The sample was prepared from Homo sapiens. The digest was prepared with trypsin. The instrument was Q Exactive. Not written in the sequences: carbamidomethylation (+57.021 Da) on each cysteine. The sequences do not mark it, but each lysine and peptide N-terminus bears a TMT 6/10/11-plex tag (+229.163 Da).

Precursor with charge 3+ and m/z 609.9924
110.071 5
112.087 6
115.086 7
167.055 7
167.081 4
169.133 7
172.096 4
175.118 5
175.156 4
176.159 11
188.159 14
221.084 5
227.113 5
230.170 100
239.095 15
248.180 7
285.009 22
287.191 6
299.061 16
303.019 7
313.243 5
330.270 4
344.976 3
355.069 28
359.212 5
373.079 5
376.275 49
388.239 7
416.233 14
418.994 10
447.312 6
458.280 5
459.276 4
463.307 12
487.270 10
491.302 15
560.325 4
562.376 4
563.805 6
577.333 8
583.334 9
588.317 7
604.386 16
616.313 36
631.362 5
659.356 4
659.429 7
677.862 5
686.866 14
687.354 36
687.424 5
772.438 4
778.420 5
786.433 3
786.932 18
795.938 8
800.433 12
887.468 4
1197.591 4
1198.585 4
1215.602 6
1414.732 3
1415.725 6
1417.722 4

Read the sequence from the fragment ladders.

The 3+ precursor ion, m/z 609.9924, has neutral mass 1826.955 Da.

y ladder from the C-terminus, baseline water + proton = 19.018:
y1 376.275: +357.257 = K(+229.16)
y2 491.302: +115.027 = D
y3 604.386: +113.084 = L/I
From the final y ion to the whole peptide (MH+): 1223.58 = unidentified residues

Series: b; read from: N-terminus; start: a proton (1.007):
b1 287.191: +286.184 = G with the terminal +229.16
b2 416.233: +129.042 = E
b3 487.270: +71.037 = A
b4 616.313: +129.043 = E
b5 687.354: +71.041 = A
b6 800.433: +113.079 = L/I
b7 887.468: +87.035 = S

b 887.468 plus y 604.386 differs from the neutral mass plus two protons by 337.12 = unidentified residues

That gives GEAEALS<337.12>LDK; these steps do not settle the rest. I and L are not distinguished.

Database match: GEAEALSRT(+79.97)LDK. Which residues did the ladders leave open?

337.12 Da is RT(+79.97), whose residues add up to 337.115.
Calculated mass 1826.954 Da; observed 1826.955 Da.

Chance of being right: 0.95
Peak identities: 230.17 intact tag | 376.28 y(1) | 687.35 b(5) | 616.31 b(4) | 604.39 y(3) | 491.30 y(2) | 416.23 b(2) | 800.43 b(6) | 487.27 b(3) | 577.33 p-H3PO4^3 | 588.32 a(4) | 388.24 a(2) | 563.81 b(9)-H3PO4^2 | 287.19 b(1) | 112.09 Imm-R-NH3 | 687.42 y(4)-H3PO4 | 677.86 b(11)-H3PO4^2 | 887.47 b(7) | 659.36 a(5) | 459.28 a(3) | 772.44 a(6)